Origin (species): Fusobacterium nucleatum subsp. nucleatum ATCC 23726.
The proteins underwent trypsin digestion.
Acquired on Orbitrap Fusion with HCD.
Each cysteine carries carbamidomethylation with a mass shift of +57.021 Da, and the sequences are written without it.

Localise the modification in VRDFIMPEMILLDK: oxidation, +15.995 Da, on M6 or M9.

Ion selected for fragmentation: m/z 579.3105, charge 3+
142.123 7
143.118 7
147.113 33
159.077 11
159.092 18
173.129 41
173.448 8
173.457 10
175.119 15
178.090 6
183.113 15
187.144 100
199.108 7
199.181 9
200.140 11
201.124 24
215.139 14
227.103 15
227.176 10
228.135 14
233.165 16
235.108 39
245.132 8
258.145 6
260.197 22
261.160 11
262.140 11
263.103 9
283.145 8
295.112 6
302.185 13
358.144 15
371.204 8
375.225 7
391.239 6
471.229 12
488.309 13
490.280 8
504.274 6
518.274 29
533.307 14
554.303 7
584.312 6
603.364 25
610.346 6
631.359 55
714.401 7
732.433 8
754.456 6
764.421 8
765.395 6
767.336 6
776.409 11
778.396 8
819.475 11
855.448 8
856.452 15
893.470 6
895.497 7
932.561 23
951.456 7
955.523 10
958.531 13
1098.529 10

The fragment evidence, y_6 at 732.433, b_6 at 778.396 and y_8 at 958.531, agrees with M6 but not with M9. With the modification at M6, the peptide reads VRDFIM[+15.9949]PEMILLDK.

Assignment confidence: 99%
Fragment ions:
m/z 147.113: y_1
m/z 262.140: y_2
m/z 358.144: int(PEM)
m/z 371.204: b_3
m/z 375.225: y_3
m/z 471.229: int(PEMI)
m/z 488.309: y_4
m/z 490.280: a_4
m/z 518.274: b_4
m/z 584.312: int(PEMIL)
m/z 603.364: a_5
m/z 631.359: b_5
m/z 714.401: b_6-CH4SO
m/z 732.433: y_6
m/z 778.396: b_6
m/z 958.531: y_8